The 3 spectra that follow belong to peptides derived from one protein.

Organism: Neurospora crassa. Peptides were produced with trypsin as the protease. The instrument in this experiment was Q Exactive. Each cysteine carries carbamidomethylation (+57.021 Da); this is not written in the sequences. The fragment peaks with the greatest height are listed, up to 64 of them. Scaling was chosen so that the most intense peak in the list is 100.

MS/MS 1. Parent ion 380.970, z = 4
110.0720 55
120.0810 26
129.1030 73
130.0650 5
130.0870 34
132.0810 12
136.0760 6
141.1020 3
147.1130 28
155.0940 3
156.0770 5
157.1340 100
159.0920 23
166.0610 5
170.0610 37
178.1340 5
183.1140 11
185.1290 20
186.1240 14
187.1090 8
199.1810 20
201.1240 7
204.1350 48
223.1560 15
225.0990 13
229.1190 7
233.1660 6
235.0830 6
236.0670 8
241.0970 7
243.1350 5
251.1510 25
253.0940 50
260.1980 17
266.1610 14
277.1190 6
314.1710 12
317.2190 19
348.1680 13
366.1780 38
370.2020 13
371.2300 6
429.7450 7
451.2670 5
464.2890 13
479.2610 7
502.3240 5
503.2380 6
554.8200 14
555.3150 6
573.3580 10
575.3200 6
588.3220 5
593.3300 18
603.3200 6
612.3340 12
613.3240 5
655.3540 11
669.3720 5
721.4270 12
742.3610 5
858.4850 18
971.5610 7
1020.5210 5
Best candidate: ALLDHLHKEFLGK
Confidence: almost certain, 99%
Could also be: -
Peak annotations: 157.1340 is a2, 129.1030 is y1-H2O, 110.0720 is imm H, 253.0940 is internal DH, 204.1350 is y2, 366.1780 is internal LDH, 130.0870 is y1-NH3, 147.1130 is y1, 120.0810 is imm F, 251.1510 is internal HL, 185.1290 is b2, 317.2190 is y3, 858.4850 is y7, 593.3300 is y5, 223.1560 is internal HL-CO, 186.1240 is y2-H2O, 266.1610 is internal HK, 554.8200 is y9++, 464.2890 is y4, 225.0990 is internal DH-CO, 612.3340 is y10++, 721.4270 is y6, 187.1090 is y2-NH3, 971.5610 is y8, 201.1240 is internal LD-CO, 479.2610 is internal LLDH, 229.1190 is internal LD, 429.7450 is y7++, 503.2380 is internal DHLH, 277.1190 is internal EF, 575.3200 is y5-H2O

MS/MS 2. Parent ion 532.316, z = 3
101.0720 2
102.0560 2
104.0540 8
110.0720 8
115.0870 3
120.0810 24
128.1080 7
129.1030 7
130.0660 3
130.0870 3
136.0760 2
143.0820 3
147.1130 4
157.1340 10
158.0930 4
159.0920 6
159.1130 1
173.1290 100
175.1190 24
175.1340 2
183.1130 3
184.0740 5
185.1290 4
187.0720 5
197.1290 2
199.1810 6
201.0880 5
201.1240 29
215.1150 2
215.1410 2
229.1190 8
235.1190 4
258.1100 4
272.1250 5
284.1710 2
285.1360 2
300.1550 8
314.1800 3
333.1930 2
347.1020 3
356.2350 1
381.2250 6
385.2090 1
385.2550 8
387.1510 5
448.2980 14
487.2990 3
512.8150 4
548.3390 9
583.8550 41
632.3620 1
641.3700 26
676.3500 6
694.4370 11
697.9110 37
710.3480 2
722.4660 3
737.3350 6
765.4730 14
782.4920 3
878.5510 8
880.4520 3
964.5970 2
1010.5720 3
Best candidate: SILDAAEIAGLRPLR
Confidence: almost certain, 99%
Could also be: -
Peak annotations: 173.1290 is a2, 583.8550 is y11++, 697.9110 is y13++, 201.1240 is b2, 641.3700 is y12++, 175.1190 is y1, 448.2980 is y8++, 765.4730 is y7-NH3, 694.4370 is y6-NH3, 157.1340 is internal IA-CO, 548.3390 is y10++, 229.1190 is internal LD, 385.2550 is y3, 300.1550 is internal LDA, 878.5510 is y8-NH3, 272.1250 is internal AAE, 187.0720 is internal DA, 387.1510 is internal DAAE, 201.0880 is internal AE, 512.8150 is y9++, 158.0930 is y1-NH3, 185.1290 is internal IA, 258.1100 is internal DAA, 115.0870 is internal AA-CO, 143.0820 is internal AA, 183.1130 is b2-H2O, 782.4920 is y7, 102.0560 is imm E, 356.2350 is y6++, 632.3620 is y12-H2O++, 385.2090 is internal AAEI

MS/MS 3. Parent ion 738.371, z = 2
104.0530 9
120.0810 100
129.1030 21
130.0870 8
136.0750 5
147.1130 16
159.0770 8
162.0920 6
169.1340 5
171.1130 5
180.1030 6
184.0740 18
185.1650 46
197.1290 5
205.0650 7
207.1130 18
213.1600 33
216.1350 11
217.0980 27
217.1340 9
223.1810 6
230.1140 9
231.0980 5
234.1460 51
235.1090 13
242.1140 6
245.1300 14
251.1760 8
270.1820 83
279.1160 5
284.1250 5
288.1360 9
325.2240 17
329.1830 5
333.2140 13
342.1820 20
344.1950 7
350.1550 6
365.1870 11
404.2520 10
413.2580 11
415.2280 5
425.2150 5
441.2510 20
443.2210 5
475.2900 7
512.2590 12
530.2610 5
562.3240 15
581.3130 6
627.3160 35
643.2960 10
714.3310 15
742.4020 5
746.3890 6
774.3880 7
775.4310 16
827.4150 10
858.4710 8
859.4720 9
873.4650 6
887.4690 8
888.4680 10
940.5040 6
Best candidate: FSATELIAMFMSK
Confidence: almost certain, 99%
Could also be: -
Peak annotations: 120.0810 is imm F, 234.1460 is y2, 217.0980 is b2-H2O, 129.1030 is y1-H2O, 207.1130 is a2, 147.1130 is y1, 714.3310 is y6, 235.1090 is b2, 512.2590 is y4, 216.1350 is y2-H2O, 365.1870 is y3, 827.4150 is y7, 643.2960 is y5, 288.1360 is b3-H2O, 104.0530 is imm M, 130.0870 is y1-NH3, 940.5040 is y8, 350.1550 is internal AMF

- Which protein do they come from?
  Heat shock protein hsp88 (hsp88, O74225).

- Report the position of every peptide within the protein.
  FSATELIAMFMSK (111-123), SILDAAEIAGLRPLR (154-168), ALLDHLHKEFLGK (238-250).

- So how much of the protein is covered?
  41 of its 707 residues (6%).